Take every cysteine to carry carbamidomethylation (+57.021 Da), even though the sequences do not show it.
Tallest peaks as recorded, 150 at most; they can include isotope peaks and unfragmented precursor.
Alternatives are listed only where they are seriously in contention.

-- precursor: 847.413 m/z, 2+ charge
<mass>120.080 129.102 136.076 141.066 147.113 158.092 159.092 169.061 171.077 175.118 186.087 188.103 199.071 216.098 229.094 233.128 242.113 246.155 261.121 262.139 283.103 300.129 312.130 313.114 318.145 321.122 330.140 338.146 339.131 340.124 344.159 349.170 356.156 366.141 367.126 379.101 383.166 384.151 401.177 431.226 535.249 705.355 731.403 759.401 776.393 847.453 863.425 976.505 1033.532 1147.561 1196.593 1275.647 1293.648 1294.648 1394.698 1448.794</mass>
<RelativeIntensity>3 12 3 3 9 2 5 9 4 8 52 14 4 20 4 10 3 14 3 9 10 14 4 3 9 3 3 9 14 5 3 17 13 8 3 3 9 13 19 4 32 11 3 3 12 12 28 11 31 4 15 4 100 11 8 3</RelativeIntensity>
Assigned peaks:
147.113 y1
262.139 y2
349.170 y3
535.249 y4
705.355 y6
776.393 y7
863.425 y8
976.505 y9
1033.532 y10
1196.593 y11
1293.648 y12
1394.698 y13
186.087 b2
300.129 b3
401.177 b4
129.102 y1-18
1275.647 y12-18
169.061 b2-17
283.103 b3-17
383.166 b4-18
384.151 b4-17
158.092 a2
188.103 int. NT-28
216.098 int. NT
229.094 int. NN
233.128 int. PY-28
261.121 int. PY
312.130 int. NNT-18
318.145 int. PYG
330.140 int. NNT
431.226 int. PYGL
136.076 imm Y
159.092 imm W
1294.648 y12 isotope
Interpretation: ANNTPYGLSAGIWSDK (very strong)
Modified residues: none | Formula: C75H112N20O25 | Monoisotopic mass: 1692.8107 Da | Backbone bonds with an ion: 13 of 15 | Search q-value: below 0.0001 | Protein: Aldehyde dehydrogenase family protein (NMQ05_07535, A0ACD4BA85) | Order taken from the database: A1-N2, G11-I12

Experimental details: The sample under study is from Microbacterium sp. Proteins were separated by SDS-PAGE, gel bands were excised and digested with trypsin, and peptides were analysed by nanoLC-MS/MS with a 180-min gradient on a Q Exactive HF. Sample conditions: strain: HG3. The proteins underwent trypsin digestion. MS used: Q Exactive HF.